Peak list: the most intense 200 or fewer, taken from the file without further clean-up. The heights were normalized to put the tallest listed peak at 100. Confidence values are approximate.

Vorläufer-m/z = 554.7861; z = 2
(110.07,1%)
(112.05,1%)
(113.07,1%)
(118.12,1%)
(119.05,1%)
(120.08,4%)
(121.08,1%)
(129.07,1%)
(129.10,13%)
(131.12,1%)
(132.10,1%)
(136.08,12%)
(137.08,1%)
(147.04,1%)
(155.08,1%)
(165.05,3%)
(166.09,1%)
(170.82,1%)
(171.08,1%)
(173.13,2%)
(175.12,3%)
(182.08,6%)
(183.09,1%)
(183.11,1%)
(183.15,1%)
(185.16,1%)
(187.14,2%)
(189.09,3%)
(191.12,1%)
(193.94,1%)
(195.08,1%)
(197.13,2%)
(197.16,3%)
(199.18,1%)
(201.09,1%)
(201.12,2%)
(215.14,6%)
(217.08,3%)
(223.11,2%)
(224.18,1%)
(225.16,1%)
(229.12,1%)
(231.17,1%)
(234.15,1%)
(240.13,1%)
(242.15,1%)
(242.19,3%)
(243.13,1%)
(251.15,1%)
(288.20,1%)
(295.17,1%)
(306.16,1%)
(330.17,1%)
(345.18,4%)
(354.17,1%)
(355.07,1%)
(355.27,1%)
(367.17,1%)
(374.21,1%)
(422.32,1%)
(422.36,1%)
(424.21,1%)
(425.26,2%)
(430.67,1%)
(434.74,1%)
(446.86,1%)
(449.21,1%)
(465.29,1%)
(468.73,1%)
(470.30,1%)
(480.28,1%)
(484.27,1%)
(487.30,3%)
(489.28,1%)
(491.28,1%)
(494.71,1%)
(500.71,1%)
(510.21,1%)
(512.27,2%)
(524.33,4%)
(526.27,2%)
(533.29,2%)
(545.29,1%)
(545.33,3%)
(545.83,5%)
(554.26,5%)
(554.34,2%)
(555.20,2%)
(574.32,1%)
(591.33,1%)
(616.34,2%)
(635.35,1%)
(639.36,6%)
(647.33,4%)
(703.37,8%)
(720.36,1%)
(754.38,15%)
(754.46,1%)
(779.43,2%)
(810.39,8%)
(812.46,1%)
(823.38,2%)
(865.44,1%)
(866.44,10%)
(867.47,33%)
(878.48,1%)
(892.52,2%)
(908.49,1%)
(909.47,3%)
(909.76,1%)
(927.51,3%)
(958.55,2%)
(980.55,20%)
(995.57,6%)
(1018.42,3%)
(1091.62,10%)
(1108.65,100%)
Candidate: ELYSELQAR
Probability: 0.90
Modifications: none
Chemical formula: C48H77N13O17
Intensity explained: 12%
Bonds covered: 6 of 8
Protein: Plectin (PLEC, Q15149)
Protein positions: 3360-3368
Measured neutral mass: 1107.558 Da
Residues whose order the peaks leave open: E1-L2, Q7-A8
Labelled peaks:
- 136.08: Y immonium
- 137.08: Y immonium isotope
- 175.12: y1
- 215.14: a2
- 243.13: b2
- 374.21: y3
- 487.30: y4
- 616.34: y5
- 703.37: y6
- 866.44: y7
Probably co-isolated: EAVYNNIMR, charge 2, m/z 555.27; its peaks: b2 201.09, y2 306.16, y4 533.29, y5 647.33, y6 810.39, y7 909.47

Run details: The sample derives from Homo sapiens. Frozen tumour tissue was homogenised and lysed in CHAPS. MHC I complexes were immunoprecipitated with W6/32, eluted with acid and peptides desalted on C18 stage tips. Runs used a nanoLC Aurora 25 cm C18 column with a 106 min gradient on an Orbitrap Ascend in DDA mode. Experimental condition: material: primary tumor tissue (colon); clinical group: colorectal adenocarcinoma; extract: HLA class I peptides (W6/32 immunoprecipitation). Keep in mind that nobody digested this sample with a protease before measuring it. The spectra were recorded on Orbitrap Ascend.